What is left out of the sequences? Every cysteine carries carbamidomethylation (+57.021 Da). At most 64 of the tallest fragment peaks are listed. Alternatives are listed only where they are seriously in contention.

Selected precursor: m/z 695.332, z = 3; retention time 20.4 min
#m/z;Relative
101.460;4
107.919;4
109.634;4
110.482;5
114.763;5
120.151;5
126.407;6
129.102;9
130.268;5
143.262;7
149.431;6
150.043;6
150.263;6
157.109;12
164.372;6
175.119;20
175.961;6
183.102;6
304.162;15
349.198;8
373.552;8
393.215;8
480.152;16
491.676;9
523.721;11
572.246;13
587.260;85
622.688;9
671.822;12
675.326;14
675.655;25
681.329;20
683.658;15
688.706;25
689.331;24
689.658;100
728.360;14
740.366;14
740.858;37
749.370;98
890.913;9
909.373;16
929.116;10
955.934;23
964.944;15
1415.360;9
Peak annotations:
ion	m/z
y1 +R	175.119
y2 +E	304.162
y12++	749.370
b5	587.260
b12++	740.858
b15++ +GNE	890.913
y1-H2O	157.109
y12-H2O++	740.366
y16-NH3++	955.934
p-H2O+++	689.331
p-NH3+++	689.658
Assignment: RPMSDPSWNRRPGNEER
Probability: 90%
Modified residues: none; Elemental formula: C85H134N32O28S; Calculated mass: 2082.9766 Da; Cleavages seen: 4 of 16; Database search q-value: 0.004; Protein match: GTPase-activating protein and VPS9 domain-containing protein 1 (GAPVD1, Q14C86); Species: Homo sapiens; Precursor neutral mass: 2082.974 Da; Residues the ladder does not order: R1-D5, P6-P12, G13-E15

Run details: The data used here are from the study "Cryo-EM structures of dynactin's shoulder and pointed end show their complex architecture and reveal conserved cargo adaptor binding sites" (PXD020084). The specimen is from Homo sapiens. The sample: run type: fraction series; material: purified dynactin complex from brain; treatment: BS3 crosslinking; dose: 1.5 mM BS3; time: 2 hours crosslinking at 4 °C; extract: strong cation exchange crosslink enrichment; fraction: SCX fractions 24-27. Enzyme: trypsin. Run on Orbitrap Fusion Lumos.